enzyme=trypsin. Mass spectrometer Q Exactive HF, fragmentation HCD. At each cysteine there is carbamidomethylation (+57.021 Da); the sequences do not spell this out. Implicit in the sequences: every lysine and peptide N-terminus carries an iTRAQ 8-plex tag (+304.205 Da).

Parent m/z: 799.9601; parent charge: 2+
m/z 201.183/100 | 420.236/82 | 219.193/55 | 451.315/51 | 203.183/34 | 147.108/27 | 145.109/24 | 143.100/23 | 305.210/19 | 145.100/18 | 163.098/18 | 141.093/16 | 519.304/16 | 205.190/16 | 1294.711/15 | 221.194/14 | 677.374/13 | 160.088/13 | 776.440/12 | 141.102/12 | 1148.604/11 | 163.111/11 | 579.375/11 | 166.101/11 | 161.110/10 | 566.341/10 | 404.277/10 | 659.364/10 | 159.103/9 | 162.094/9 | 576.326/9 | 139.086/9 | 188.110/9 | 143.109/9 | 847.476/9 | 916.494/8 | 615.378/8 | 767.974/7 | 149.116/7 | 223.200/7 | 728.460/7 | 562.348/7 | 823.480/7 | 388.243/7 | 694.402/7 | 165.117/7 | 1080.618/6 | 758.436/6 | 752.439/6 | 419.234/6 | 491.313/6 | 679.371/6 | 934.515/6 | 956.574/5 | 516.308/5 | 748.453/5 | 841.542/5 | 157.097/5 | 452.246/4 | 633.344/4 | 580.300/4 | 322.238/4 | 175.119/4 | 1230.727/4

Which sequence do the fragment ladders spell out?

Precursor (2+) at m/z 799.9601: neutral mass 1597.906 Da.

y series (read from the C-terminus; start 19.018, water plus a proton):
y1 451.315: +432.297 = K(+304.21)
y2 566.341: +115.026 = D
y? 752.439: +186.098 = a gap consistent with W, or S + V
y? 823.480: +71.041 = A
y? 1080.618: +257.138 = a gap consistent with R + T
Difference between MH+ and the last y ion: 518.29 = a gap consistent with D + V, after taking off the terminal +304.21

b series, read from the N-terminus, starting from a proton (1.007):
b1 420.236: +419.229 = D with the terminal +304.21
b2 519.304: +99.068 = V
b3 576.326: +57.022 = G
b4 677.374: +101.048 = T
b5 776.440: +99.066 = V
b6 847.476: +71.036 = A
b7 934.515: +87.039 = S
b9 1148.604: +214.089 = a gap consistent with D + V
Last b ion to MH+ minus water: 432.30 = K(+304.21)

The complement of y 566.341 lies 99.06 from b 934.515: V

DVGTVASVDK matches; calculated mass 1597.914 Da.

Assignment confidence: 99%
Fragment matches:
tag ion: 305.210
b1+: 420.236
y1+: 451.315
a2+: 491.313
b2+: 519.304
y2+: 566.341
b3+: 576.326
b4-H2O+: 659.364
b4+: 677.374
y4+: 752.439
b5-H2O+: 758.436
b5+: 776.440
y5+: 823.480
b6+: 847.476
b7-H2O+: 916.494
b7+: 934.515
y8+: 1080.618
b9+: 1148.604